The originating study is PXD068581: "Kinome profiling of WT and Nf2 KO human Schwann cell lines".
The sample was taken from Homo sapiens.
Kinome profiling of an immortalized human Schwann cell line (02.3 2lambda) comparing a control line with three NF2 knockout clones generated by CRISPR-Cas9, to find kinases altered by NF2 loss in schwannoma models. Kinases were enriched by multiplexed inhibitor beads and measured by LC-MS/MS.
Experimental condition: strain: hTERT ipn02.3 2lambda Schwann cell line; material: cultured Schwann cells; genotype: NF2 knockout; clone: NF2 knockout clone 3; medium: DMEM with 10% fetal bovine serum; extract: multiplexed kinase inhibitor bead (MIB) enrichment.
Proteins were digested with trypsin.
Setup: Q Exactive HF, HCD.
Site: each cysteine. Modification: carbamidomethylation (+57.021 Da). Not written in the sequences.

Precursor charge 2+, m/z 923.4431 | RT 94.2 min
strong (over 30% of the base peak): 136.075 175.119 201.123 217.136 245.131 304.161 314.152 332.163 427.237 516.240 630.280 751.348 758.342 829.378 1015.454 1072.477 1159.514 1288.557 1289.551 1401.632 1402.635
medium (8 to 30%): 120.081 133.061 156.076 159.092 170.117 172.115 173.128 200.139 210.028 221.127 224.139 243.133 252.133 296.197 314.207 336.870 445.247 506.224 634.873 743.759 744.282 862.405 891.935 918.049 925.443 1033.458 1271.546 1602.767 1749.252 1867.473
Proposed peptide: MISLIESGWAQNPDER, probability 99%
Modified residues: none
Monoisotopic mass: 1844.8727 Da
Backbone bonds with an ion: 13 of 15
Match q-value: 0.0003
Protein match: Receptor-interacting serine/threonine-protein kinase 2 (RIPK2, O43353)
Location: 265-280
Organism: Homo sapiens
Neutral mass: 1844.872 Da
Residues the ladder does not order: M1-I2, P13-D14
Annotation:
  159.09 Imm-W
  173.13 internal IS-CO
  175.12 y1
  201.12 internal IS
  217.14 a2
  243.13 internal IE
  245.13 b2
  296.20 internal ISL-H2O
  304.16 y2
  314.15 b3-H2O
  314.21 internal ISL
  332.16 b3
  427.24 b4-H2O
  445.25 b4
  516.24 y4
  630.28 y5
  758.34 y6
  829.38 y7
  1015.45 y8
  1072.48 y9
  1159.51 y10
  1288.56 y11
  1289.55 y11 13C
  1401.63 y12
  1402.64 y12 13C